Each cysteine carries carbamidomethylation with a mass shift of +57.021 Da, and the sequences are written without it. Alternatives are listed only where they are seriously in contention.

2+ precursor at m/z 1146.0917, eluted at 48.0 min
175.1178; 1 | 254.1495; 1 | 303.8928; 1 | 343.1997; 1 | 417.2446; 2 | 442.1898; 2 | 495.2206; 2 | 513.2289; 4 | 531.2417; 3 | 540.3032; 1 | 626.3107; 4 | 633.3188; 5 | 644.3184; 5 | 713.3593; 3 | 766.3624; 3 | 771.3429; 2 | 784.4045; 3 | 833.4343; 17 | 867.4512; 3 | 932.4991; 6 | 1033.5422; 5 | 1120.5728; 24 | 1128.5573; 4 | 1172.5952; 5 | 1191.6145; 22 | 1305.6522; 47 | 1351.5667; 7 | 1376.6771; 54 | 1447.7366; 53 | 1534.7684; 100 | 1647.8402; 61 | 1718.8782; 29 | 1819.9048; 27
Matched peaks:
| m/z | ion |
|---|---|
| 175.1178 | y1 +R |
| 417.2446 | y3 +EL |
| 633.3188 | y5 +SE |
| 833.4343 | y7 +SL |
| 932.4991 | y8 +V |
| 1033.5422 | y9 +T |
| 1120.5728 | y10 +S |
| 1191.6145 | y11 +A |
| 1305.6522 | y12 +N |
| 1376.6771 | y13 +A |
| 1447.7366 | y14 +A |
| 1534.7684 | y15 +S |
| 1647.8402 | y16 +L |
| 1718.8782 | y17 +A |
| 1819.9048 | y18 +T |
| 343.1997 | b4 |
| 644.3184 | b7 +ETA |
| 254.1495 | b3-H2O |
| 626.3107 | b7-H2O |
Sequence: ISAAETALSAANASTVSLSEELR - very high
Theoretical neutral mass: 2290.1652 Da
Intensity explained: 91%
Bonds covered: 16 of 22
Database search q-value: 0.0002
Observed mass: 2290.169 Da
Order taken from the database: I1-A4, S17-L18, S19-E20, E21-L22

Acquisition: The material is from Polytomella sp. SAG 198.80. Experimental condition: strain: SAG 198.80; material: cells; medium: HBP medium with butyrate (1 gC/L); time: exponential growth phase. Enzyme: trypsin. The instrument used was Q Exactive HF.